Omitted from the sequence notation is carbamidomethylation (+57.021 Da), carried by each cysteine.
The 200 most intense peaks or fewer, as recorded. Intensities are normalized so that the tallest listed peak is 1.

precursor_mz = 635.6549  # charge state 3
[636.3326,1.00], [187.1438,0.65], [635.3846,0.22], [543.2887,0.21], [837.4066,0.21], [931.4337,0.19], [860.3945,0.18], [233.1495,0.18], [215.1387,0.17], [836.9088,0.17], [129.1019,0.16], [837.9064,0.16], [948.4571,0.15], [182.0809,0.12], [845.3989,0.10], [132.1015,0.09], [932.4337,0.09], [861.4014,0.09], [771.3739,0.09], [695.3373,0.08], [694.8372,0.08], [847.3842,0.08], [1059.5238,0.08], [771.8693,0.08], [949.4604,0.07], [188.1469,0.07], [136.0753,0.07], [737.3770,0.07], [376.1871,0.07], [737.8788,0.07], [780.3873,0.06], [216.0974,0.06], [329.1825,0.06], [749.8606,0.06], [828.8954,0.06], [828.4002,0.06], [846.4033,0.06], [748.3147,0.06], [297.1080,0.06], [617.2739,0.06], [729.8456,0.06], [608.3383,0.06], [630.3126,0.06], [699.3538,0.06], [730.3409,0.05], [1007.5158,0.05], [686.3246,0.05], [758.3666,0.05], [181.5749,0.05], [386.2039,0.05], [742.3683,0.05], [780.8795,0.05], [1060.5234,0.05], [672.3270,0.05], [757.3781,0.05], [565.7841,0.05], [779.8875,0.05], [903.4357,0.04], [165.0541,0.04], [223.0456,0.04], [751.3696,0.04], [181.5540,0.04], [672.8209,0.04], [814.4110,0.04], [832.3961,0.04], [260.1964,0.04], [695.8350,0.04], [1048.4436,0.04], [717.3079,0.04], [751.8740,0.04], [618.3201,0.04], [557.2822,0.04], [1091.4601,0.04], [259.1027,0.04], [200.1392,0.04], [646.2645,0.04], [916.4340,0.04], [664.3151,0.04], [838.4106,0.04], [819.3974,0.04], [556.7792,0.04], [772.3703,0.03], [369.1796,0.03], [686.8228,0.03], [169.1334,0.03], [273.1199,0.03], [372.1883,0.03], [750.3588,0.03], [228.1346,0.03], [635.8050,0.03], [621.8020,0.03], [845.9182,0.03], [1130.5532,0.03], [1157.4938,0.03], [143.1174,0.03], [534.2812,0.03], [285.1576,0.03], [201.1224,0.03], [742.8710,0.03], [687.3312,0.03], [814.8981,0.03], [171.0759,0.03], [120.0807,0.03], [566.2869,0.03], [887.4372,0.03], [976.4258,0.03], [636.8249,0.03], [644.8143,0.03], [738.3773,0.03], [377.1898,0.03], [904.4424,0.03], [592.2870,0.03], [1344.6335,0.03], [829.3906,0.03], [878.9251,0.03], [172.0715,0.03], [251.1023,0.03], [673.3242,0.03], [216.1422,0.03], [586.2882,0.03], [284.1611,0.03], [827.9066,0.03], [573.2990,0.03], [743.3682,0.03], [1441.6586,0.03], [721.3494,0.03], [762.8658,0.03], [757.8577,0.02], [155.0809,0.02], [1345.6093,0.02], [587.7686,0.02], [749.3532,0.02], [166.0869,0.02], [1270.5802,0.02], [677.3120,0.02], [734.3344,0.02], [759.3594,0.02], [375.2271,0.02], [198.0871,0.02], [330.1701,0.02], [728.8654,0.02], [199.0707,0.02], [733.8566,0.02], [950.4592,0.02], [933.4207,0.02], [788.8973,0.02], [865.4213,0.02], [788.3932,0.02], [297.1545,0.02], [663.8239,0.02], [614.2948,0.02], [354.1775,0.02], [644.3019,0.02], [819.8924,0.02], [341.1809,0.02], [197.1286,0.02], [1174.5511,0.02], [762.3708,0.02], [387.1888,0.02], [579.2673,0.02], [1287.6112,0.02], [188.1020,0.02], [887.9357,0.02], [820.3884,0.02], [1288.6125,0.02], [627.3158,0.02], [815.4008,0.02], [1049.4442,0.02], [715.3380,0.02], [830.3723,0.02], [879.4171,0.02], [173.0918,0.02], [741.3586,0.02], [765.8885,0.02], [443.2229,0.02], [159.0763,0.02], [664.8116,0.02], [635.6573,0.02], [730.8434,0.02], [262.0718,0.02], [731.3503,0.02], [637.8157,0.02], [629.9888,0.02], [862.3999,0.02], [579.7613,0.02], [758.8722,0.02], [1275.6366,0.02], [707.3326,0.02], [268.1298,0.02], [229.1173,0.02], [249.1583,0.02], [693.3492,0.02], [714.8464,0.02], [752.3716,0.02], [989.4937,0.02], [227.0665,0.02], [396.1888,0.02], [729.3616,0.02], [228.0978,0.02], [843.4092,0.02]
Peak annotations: 132.1015 is y1 +L; 233.1495 is y2 +T; 845.9182 is y17^2; 215.1387 is b2 +TI; 387.1888 is b4 +GD; 543.2887 is b5 +R; 860.3945 is b8 +MGE; 931.4337 is b9 +A; 1059.5238 is b10 +K; 1130.5532 is b11 +A; 565.7841 is b11^2; 637.8157 is b13^2 +SG; 694.8372 is b14^2 +N; 751.3696 is b15^2 +L; 779.8875 is b16^2 +G; 836.9088 is b17^2 +N; 887.4372 is b18^2 +T; 329.1825 is y3-H2O; 330.1701 is y3-NH3; 386.2039 is y4-H2O; 757.3781 is y8-H2O; 758.3666 is y8-NH3; 837.4066 is y17-NH3^2; 197.1286 is b2-H2O; 369.1796 is b4-H2O; 556.7792 is b11-H2O^2; 686.3246 is b14-NH3^2; 742.3683 is b15-H2O^2; 771.3739 is b16-NH3^2; 827.9066 is b17-H2O^2; 828.4002 is b17-NH3^2; 878.9251 is b18-NH3^2; 187.1438 is a2; 832.3961 is a8; 903.4357 is a9; 635.6573 is prec^3; 159.0763 is internal AS; 172.0715 is internal GN; 188.1020 is internal NT-CO; 198.0871 is internal NT-H2O; 200.1392 is internal AK; 216.0974 is internal NT; 228.1346 is internal NL; 259.1027 is internal SGN; 273.1199 is internal GNT; 285.1576 is internal GNL; 372.1883 is internal SGNL; 188.1469 is a2+i; 216.1422 is b2+i; 557.2822 is b11-H2O^2+i; 566.2869 is b11^2+i; 686.8228 is b14-NH3^2+i; 695.3373 is b14^2+i; 695.8350 is b14^2+2i; 742.8710 is b15-H2O^2+i; 743.3682 is b15-H2O^2+2i; 751.8740 is b15^2+i; 752.3716 is b15^2+2i; 771.8693 is b16-NH3^2+i; 772.3703 is b16-NH3^2+2i; 780.3873 is b16^2+i; 828.8954 is b17-NH3^2+i; 829.3906 is b17-NH3^2+2i; 837.9064 is y17-NH3^2+i; 838.4106 is y17-NH3^2+2i; 861.4014 is b8+i; 862.3999 is b8+2i; 887.9357 is b18^2+i; 904.4424 is a9+i; 932.4337 is b9+i; 1060.5234 is b10+i
Match: TIGDRMGEAKASGNLGNTL 0.99
Modifications: none; Elemental formula: C77H133N25O29S; Matched intensity: 46%; Bond coverage: 13 of 18; Source protein: G-protein-signaling modulator 1 (GPSM1, Q86YR5); Location: 98-116; Neutral mass: 1903.943 Da; Residues the ladder does not order: T1-I2, G3-D4, M6-E8, S12-G13

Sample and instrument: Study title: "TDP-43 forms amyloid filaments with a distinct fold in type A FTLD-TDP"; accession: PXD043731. Sample: Homo sapiens. Protein digestion was performed with chymotrypsin. The instrument in this experiment was Orbitrap Eclipse; ions were fragmented by HCD.